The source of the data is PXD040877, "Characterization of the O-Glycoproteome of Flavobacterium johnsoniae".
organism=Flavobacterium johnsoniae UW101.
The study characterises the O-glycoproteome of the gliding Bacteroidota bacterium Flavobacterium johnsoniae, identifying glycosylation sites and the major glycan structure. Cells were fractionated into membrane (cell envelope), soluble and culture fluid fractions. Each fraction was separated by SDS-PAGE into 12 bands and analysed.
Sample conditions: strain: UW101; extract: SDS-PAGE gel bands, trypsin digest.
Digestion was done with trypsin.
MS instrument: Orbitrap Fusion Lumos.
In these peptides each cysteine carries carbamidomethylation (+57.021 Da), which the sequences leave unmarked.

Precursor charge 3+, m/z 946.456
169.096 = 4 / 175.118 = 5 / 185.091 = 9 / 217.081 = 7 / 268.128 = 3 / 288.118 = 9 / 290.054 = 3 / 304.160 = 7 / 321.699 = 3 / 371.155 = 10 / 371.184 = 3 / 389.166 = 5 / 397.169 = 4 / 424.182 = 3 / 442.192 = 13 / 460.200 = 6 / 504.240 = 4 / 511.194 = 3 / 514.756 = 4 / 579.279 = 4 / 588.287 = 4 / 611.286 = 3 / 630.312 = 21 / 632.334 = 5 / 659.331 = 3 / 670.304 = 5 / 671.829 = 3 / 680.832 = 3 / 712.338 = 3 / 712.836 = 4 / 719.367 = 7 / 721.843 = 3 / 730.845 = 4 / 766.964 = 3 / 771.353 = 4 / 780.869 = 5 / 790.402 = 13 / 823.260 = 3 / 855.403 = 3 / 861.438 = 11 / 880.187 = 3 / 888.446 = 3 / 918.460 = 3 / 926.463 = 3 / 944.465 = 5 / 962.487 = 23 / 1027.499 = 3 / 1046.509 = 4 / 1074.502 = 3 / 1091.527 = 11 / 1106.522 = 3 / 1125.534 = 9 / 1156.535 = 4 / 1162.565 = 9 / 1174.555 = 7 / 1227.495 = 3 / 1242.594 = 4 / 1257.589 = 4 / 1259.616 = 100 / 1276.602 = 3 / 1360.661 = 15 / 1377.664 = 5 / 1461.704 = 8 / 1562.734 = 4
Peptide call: TDATAKPASTTETTTTPAETAASKAEER
Conf.: very high, 99%
PTMs: none
Formula: C115H193N33O50
Calculated monoisotopic mass: 2836.3574 Da
Protein: Outer membrane chaperone Skp (OmpH) (Fjoh_1689, A5FJA2)
Location: 273-300
Organism: Flavobacterium johnsoniae
Ion assignments: {"175.118": "y1", "304.160": "y2", "504.240": "y4", "632.334": "y5", "719.367": "y6", "790.402": "y7", "861.438": "y8", "962.487": "y9", "1091.527": "y10", "1162.565": "y11", "1259.616": "y12", "630.312": "y12²⁺", "1360.661": "y13", "680.832": "y13²⁺", "1461.704": "y14", "1125.534": "y22²⁺", "217.081": "b2", "288.118": "b3", "389.166": "b4", "460.200": "b5", "944.465": "b10", "1174.555": "b12", "1074.502": "y10-NH3", "1242.594": "y12-NH3", "671.829": "y13-H2O²⁺", "371.155": "b4-H2O", "442.192": "b5-H2O", "1027.499": "b11-H2O", "1156.535": "b12-H2O", "1257.589": "b13-H2O", "730.845": "b15-NH3²⁺", "780.869": "b16-H2O²⁺", "169.096": "int(PA)"}